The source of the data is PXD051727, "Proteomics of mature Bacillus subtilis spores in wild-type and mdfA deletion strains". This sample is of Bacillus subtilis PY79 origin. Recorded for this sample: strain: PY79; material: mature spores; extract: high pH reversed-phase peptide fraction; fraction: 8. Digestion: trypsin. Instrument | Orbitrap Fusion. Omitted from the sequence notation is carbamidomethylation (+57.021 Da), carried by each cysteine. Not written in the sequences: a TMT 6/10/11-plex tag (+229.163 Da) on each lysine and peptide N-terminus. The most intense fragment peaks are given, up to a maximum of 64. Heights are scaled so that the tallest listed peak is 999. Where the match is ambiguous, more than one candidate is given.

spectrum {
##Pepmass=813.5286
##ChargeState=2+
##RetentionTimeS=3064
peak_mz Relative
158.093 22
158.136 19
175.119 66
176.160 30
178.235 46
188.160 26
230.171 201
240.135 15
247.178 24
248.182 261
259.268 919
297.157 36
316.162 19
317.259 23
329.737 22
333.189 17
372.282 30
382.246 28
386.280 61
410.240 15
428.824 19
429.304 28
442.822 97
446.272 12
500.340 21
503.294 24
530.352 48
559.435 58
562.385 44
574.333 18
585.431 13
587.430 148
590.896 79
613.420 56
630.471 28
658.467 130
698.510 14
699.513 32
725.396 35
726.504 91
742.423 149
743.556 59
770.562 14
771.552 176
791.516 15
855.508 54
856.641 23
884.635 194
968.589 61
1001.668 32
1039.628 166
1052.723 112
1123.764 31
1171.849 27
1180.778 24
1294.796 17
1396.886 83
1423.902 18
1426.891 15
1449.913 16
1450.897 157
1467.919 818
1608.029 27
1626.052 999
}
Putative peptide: KAIIPAAGLGTR
Probability correct: 99%
Molecular formula: C68[13C]8H134N18[15N]2O18 | Precursor mass error: +2.0 ppm | Bonds covered: 9 of 11 | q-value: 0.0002 | Protein match: UTP--glucose-1-phosphate uridylyltransferase (gtaB, Q05852) | Location: 6-17 | Taxon: Bacillus subtilis | Measured neutral mass: 1625.043 Da | Residues the ladder does not order: P5-A6, G10-T11
Interpreted peaks: 158.093: y1-NH3, 175.119: y1, 230.171: intact tag, 240.135: int(PAA), 297.157: int(PAAG), 316.162: y3-NH3, 333.189: y3, 410.240: int(PAAGL), 446.272: y4, 503.294: y5, 559.435: a1, 562.385: b7++, 574.333: y6, 587.430: b1, 590.896: b8++, 630.471: a2, 658.467: b2, 725.396: y8-NH3, 742.423: y8, 743.556: a3, 771.552: b3, 855.508: y9, 856.641: a4, 884.635: b4, 968.589: y10, 1039.628: y11, 1052.723: b6, 1123.764: b7, 1180.778: b8, 1626.052: prec